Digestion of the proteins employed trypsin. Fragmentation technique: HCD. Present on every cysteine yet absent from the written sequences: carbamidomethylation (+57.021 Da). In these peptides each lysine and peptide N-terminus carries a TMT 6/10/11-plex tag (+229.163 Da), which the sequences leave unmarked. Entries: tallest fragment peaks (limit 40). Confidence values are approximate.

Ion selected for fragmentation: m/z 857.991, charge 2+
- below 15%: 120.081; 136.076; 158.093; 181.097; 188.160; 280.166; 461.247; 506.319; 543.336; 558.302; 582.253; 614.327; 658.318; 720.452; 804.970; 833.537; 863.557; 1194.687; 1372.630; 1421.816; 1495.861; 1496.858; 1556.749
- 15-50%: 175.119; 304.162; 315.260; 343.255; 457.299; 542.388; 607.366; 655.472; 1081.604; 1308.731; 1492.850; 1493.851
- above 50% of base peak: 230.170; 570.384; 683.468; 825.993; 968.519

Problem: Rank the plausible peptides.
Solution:
* INLIPM[Oxidation]VVEQTGR	98%

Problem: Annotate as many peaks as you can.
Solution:
| m/z | ion |
|---|---|
| 158.093 | y1-NH3 |
| 175.119 | y1 |
| 230.170 | tag ion |
| 315.260 | a1 |
| 343.255 | b1 |
| 457.299 | b2 |
| 461.247 | y4 |
| 542.388 | a3 |
| 570.384 | b3 |
| 655.472 | a4 |
| 683.468 | b4 |
| 825.993 | p-CH4SO++ |
| 863.557 | b6-CH4SO |
| 968.519 | y9-CH4SO |
| 1081.604 | y10-CH4SO |
| 1194.687 | y11-CH4SO |
| 1308.731 | y12-CH4SO |